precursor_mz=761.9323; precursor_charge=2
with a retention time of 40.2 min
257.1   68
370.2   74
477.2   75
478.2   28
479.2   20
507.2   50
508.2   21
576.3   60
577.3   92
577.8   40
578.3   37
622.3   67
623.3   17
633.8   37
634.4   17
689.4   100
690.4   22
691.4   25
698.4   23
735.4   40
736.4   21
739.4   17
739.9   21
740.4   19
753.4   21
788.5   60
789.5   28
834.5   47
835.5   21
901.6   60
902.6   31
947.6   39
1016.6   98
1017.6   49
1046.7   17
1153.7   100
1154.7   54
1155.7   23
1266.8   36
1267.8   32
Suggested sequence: [Carbamidomethyl]-AKIHDIVLVGGSTR (high)
Modified residues: carbamidomethylation on the N-terminus
Monoisotopic mass: 1521.8627 Da
Mass error: -8.3 ppm
Cleavages seen: 9 of 13
Protein match: Heat shock 70 kDa protein 1-like (HSPA1L, P34931)
Taxon: Homo sapiens
Order not shown by the fragments: G10-R14
Peak identities: 257.1: b2, 370.2: b3, 477.2: y5, 478.2: y5 M+1, 507.2: b4, 508.2: b4 M+1, 576.3: y6, 577.3: y11²⁺, 622.3: b5, 623.3: b5 M+1, 633.8: y12²⁺, 689.4: y7, 690.4: y7 M+1, 698.4: y13²⁺, 735.4: b6, 736.4: b6 M+1, 788.5: y8, 789.5: y8 M+1, 834.5: b7, 835.5: b7 M+1, 901.6: y9, 902.6: y9 M+1, 947.6: b8, 1016.6: y10, 1017.6: y10 M+1, 1046.7: b9, 1153.7: y11, 1154.7: y11 M+1, 1266.8: y12, 1267.8: y12 M+1

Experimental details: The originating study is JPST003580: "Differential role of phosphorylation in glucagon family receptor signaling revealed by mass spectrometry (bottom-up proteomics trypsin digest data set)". Derived from Homo sapiens. Sample conditions: strain: FreeStyle 293-F; material: cells; treatment: vehicle (DMSO); time: 10 min. The protease used was trypsin. Expect fragment mass errors of up to 0.5 m/z.